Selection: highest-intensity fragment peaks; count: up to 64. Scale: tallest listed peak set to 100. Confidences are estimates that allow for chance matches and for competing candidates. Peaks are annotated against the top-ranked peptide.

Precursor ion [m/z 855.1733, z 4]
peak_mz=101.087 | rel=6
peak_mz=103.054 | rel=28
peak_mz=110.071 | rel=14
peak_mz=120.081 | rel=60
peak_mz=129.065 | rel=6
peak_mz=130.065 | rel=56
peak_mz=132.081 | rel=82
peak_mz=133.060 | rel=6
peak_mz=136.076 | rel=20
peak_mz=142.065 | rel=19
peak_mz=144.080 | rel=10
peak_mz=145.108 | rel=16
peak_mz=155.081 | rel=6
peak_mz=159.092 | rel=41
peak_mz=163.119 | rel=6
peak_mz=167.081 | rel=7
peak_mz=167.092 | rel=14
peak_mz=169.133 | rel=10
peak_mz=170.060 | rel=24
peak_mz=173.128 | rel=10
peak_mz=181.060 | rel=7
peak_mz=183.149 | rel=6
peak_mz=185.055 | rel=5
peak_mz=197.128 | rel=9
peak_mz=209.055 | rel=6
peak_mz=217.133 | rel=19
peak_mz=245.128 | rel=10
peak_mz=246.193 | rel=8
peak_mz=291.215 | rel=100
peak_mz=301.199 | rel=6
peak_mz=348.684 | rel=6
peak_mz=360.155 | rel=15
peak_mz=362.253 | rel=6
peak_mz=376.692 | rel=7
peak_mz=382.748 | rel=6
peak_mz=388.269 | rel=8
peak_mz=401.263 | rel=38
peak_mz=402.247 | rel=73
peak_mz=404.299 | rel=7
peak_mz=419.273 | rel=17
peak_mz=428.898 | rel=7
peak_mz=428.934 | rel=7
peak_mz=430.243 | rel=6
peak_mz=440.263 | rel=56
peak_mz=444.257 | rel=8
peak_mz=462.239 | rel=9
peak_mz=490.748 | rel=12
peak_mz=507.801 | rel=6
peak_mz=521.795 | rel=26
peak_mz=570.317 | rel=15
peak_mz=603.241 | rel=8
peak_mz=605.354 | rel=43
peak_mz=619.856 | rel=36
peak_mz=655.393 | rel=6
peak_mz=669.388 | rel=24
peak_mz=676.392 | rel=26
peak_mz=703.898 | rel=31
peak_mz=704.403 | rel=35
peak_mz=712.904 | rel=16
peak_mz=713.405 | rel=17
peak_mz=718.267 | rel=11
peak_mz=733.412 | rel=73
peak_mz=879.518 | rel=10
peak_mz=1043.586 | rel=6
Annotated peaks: 291.22 -> y1 | 419.27 -> y2 | 605.35 -> y3 | 676.39 -> y4 | 733.41 -> y5 | 382.75 -> b4 2+ | 879.52 -> b5 | 440.26 -> b5 2+ | 521.80 -> b6 2+ | 570.32 -> b7 2+ | 619.86 -> b8 2+ | 669.39 -> b9 2+ | 712.90 -> b10 2+ | 401.26 -> y2-H2O | 402.25 -> y2-NH3 | 703.90 -> b10-H2O 2+ | 129.07 -> GA internal | 169.13 -> PV-CO internal | 197.13 -> PV internal | 217.13 -> PF-CO internal | 245.13 -> PF internal | 360.16 -> DPF internal | 603.24 -> PFDQD internal | 718.27 -> PFDQDD internal | 120.08 -> F immonium | 136.08 -> Y immonium | 159.09 -> W immonium | 145.11 -> cleaved tag | 704.40 -> b10-H2O 2+ isotope | 713.41 -> b10 2+ isotope
Top hit: [iTRAQ4plex]-SFIK[iTRAQ4plex]DYPVVSIEDPFDQDDWGAWQK[iTRAQ4plex]
Estimated probability: 0.99
PTMs: an iTRAQ 4-plex tag on the N-terminus, an iTRAQ 4-plex tag on K4 and an iTRAQ 4-plex tag on K25 | Chemical formula: C151[13C]9H229N34[15N]3O46 | Theoretical neutral mass: 3416.6930 Da | Error: -8.5 ppm | Intensity explained: 67% | Protein's organism: Homo sapiens | Precursor neutral mass: 3416.664 Da | Stretches of unproven order: S1-K4, I11-W20

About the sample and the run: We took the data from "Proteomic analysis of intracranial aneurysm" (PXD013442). The specimen is from Homo sapiens. Recorded for this sample: material: brain vessel tissue; groups in itraq mix: control and three intracranial aneurysm subgroups (pooled). Enzyme used for proteolysis: trypsin. MS instrument: LTQ Orbitrap | fragmentation: HCD.